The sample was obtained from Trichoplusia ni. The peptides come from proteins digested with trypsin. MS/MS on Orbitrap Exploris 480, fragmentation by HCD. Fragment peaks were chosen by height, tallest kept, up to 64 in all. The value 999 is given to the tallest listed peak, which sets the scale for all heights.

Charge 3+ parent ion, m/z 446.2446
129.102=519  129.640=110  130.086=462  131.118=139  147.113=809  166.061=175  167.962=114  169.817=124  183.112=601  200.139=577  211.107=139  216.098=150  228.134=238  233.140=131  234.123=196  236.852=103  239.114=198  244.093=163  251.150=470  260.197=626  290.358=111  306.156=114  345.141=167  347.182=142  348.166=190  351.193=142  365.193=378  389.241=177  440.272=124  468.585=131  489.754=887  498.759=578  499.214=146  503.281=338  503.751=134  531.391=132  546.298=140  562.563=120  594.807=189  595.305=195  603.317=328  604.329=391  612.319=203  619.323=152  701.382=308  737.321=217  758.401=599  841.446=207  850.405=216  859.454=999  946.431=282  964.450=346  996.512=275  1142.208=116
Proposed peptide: LNLHTGPTNEIK - 99%
Modifications: none | Molecular formula: C58H97N17O19 | Theoretical neutral mass: 1335.7147 Da | Error: -2.0 ppm | Intensity explained: 70% | Protein: Zinc finger protein 521-like (LOC113508877, A0A7E5X3M9) | Residues: 739-750 | Order not fixed by the main ion series: none
Fragment ions: 859.454 = y8, 489.754 = y9-H2O++, 147.113 = y1, 260.197 = y2, 758.401 = y7, 498.759 = y9++, 200.139 = a2, 129.102 = y1-H2O, 251.150 = internal LH, 130.086 = y1-NH3, 604.329 = y5, 365.193 = internal NLH, 503.281 = y4, 603.317 = y11-H2O++, 701.382 = y6, 996.512 = y9, 228.134 = b2, 841.446 = y8-H2O, 612.319 = y11++, 239.114 = internal HT, 389.241 = y3, 345.141 = internal TNE, 244.093 = internal NE, 619.323 = b6-NH3, 216.098 = internal TN, 351.193 = y6++, 546.298 = y10-H2O++, 211.107 = b2-NH3